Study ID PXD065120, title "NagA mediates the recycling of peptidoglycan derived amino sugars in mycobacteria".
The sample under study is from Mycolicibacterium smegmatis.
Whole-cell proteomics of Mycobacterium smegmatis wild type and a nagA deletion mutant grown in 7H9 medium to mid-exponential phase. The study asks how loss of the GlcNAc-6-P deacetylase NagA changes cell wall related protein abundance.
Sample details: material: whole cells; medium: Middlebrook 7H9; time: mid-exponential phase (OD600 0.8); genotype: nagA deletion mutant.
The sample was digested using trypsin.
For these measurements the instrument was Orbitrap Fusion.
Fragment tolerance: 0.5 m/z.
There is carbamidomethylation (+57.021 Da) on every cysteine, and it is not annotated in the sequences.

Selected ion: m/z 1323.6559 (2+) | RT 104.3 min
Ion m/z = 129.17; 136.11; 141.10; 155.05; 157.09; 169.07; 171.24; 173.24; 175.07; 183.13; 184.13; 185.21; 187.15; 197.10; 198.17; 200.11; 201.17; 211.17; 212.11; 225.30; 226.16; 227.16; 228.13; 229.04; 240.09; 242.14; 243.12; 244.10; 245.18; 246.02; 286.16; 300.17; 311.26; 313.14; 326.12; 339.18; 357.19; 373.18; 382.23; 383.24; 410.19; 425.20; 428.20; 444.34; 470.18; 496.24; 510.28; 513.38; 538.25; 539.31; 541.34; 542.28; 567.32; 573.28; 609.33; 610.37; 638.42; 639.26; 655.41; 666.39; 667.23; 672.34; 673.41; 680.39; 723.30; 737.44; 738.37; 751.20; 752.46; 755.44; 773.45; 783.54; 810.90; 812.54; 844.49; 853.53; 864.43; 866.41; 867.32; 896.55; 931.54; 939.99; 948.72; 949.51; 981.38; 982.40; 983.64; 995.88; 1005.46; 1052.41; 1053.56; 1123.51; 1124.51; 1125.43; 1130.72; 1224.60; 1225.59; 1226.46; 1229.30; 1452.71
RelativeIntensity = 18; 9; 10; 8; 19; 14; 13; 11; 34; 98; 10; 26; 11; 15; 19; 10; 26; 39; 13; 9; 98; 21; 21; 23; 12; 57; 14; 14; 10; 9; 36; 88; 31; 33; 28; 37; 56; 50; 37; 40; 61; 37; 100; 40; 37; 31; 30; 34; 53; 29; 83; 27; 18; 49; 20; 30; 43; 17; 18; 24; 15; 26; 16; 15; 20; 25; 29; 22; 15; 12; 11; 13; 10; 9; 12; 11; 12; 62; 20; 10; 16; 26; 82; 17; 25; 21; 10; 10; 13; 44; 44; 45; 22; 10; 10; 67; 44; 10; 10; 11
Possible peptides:
  LADLGAPIPQFAEVTAADEAQEFSR, 0.99
Modifications: none
Molecular formula: C117H180N30O40
Calculated mass: 2645.2973 Da
Mass error: -0.0 ppm
Order not shown by the fragments: L1-A2, L4-G5, P9-A12, E13-V14, E22-S24
Explained peaks: 157.09: y1-H2O or a2 | 175.07: y1 | 185.21: b2 | 300.17: b3 | 470.18: b5 | 538.25: y4 | 541.34: b6 | 542.28: b6 iso1 | 610.37: a7 | 638.42: b7 | 639.26: b7 iso1 | 666.39: y5 | 737.44: y6 | 866.41: y7 | 867.32: y7 iso1 | 948.72: y17²⁺ | 981.38: y8 | 1052.41: y9 | 1123.51: y10 | 1124.51: y10 iso1 | 1224.60: y11 | 1225.59: y11 iso1 | 1452.71: y13